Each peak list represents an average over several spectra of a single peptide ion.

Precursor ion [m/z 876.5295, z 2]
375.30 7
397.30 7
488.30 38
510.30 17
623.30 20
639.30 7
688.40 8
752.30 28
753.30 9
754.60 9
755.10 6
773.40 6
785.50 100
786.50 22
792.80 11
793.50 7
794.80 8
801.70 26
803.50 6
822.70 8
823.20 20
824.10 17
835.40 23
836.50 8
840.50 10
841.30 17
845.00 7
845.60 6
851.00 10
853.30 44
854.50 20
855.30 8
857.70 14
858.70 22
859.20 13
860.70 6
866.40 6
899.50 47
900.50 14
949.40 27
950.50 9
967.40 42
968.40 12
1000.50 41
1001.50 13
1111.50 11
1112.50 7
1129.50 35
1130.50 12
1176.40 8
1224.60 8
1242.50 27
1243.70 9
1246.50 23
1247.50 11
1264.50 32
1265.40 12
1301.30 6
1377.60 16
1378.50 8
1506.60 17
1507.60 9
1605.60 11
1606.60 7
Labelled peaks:
375.30  y3
488.30  y4
688.40  y6
785.50  y7
899.50  y8
1000.50  y9
1129.50  y10
1242.50  y11
397.30  b4
510.30  b5
623.30  b6
752.30  b7
853.30  b8
967.40  b9
1264.50  b12
1377.60  b13
1506.60  b14
1605.60  b15
1111.50  y10-H2O
1224.60  y11-H2O
835.40  b8-H2O
949.40  b9-H2O
1246.50  b12-H2O
753.30  b7 M+1
786.50  y7 M+1
836.50  b8-H2O M+1
900.50  y8 M+1
968.40  b9 M+1
1001.50  y9 M+1
1130.50  y10 M+1
1243.70  y11 M+1
1247.50  b12-H2O M+1
1265.40  b12 M+1
1378.50  b13 M+1
1507.60  b14 M+1
1606.60  b15 M+1
Possible sequences: {"IIVAILETNPSILEVK": "firm, 99%"}
Mods: none
Molecular formula: C81H142N18O24
Calculated monoisotopic mass: 1751.0444 Da
Share of listed intensity explained: 72%
Backbone bonds with an ion: 11 of 15

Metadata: Organism of origin: Rattus norvegicus. The fragments were produced by CID. Fragment m/z values are accurate only to about 0.5.